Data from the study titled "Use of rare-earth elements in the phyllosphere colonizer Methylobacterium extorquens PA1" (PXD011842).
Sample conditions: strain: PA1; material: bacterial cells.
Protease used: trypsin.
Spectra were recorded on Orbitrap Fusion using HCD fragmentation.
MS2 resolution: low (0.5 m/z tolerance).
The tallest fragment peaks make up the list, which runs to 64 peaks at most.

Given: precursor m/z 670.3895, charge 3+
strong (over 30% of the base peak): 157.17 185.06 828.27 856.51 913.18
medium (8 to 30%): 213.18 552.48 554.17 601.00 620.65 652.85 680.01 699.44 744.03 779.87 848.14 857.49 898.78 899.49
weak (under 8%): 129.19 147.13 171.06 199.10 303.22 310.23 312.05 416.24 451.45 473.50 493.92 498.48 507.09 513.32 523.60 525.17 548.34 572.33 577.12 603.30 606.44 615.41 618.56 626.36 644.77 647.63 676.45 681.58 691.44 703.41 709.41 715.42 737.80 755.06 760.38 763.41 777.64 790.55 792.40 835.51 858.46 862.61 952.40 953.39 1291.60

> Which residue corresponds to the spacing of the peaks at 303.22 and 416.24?
For a gap of 113.02, the match is leucine or isoleucine (L/I), with residue mass 113.08.

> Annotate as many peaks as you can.
856.51 y_18++ | 828.27 y_17++ | 913.18 y_19++ | 185.06 b_2 | 157.17 a_2 | 744.03 y_15++ | 552.48 y_17+++ or a_7 | 779.87 y_16++ | 680.01 y_13++ | 699.44 y_7 | 129.19 y_1-H2O | 303.22 y_3 | 416.24 y_4 | 715.42 y_14++ | 606.44 b_13++ | 147.13 y_1

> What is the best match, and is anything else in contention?
ALLGPAGAAGRFEVPVSIGVK (confidence 0.99)

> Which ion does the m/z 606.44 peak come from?
The ion observed at m/z 606.44 is b_13++. It represents the first 13 residues (ALLGPAGAAGRFE), charge 2+.

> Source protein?
Uncharacterized protein (TK0001_5750, A0A2N9AYB1), residues 110 to 130.

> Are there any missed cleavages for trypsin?
1, on the C-terminal side of R11.